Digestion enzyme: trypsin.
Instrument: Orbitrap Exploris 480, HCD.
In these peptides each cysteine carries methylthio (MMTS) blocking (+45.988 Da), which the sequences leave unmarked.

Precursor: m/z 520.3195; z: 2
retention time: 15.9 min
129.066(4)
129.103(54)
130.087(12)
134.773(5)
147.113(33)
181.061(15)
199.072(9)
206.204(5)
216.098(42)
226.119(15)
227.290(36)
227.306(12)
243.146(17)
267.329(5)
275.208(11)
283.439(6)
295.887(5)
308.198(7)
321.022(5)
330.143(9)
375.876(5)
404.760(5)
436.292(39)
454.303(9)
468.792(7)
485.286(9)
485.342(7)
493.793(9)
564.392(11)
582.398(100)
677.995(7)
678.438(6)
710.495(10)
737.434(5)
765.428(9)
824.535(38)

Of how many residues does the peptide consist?
The peptide is 9 residues long.

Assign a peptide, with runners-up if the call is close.
SQNKPPLKK (fairly high)

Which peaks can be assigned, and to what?
129.103: y1-H2O
130.087: y1-NH3
147.113: y1
199.072: b2-NH3
216.098: b2
243.146: internal-NK
275.208: y2
308.198: internal-PPL
330.143: b3
436.292: internal-KPPL
485.342: y4
582.398: y5
710.495: y6
737.434: a7
765.428: b7
824.535: y7

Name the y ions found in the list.
y1, y2, y4, y5, y6 and y7.